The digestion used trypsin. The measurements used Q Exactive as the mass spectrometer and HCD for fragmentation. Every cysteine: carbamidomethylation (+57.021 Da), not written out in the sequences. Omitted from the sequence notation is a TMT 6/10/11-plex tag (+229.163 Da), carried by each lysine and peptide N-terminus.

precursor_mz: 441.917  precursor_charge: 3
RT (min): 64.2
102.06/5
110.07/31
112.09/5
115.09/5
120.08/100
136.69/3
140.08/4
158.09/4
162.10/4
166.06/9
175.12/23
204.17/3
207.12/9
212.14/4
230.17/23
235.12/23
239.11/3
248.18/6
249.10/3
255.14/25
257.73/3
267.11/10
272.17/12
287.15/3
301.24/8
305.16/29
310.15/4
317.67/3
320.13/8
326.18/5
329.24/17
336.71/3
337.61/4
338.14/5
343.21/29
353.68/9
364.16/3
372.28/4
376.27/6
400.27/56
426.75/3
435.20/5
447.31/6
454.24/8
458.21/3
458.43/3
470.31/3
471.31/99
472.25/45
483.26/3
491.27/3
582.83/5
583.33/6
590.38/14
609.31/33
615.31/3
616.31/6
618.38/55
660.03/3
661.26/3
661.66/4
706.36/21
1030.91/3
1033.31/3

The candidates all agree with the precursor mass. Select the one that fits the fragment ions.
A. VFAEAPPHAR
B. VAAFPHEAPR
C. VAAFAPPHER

Candidate B: VAAFPHEAPR.

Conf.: 99%
Annotated peaks: 102.06 = imm E | 110.07 = imm H | 112.09 = imm R-NH3 | 120.08 = imm F | 158.09 = y1-NH3 | 175.12 = y1 | 207.12 = int. PH-CO | 230.17 = intact tag | 235.12 = int. PH | 239.11 = int. HE-CO | 249.10 = int. HE-H2O | 255.14 = y2-NH3 | 267.11 = int. HE | 272.17 = y2 | 301.24 = a1 | 305.16 = y5 2+ | 320.13 = int. HEA-H2O | 326.18 = y3-NH3 | 329.24 = b1 | 338.14 = int. HEA | 343.21 = y3 | 353.68 = y6 2+ | 364.16 = int. PHE | 372.28 = a2 | 400.27 = b2 | 426.75 = b6 2+ | 435.20 = int. PHEA | 454.24 = y4-H2O | 471.31 = b3 | 472.25 = y4 | 491.27 = b7 2+ | 590.38 = a4 | 609.31 = y5 | 618.38 = b4 | 706.36 = y6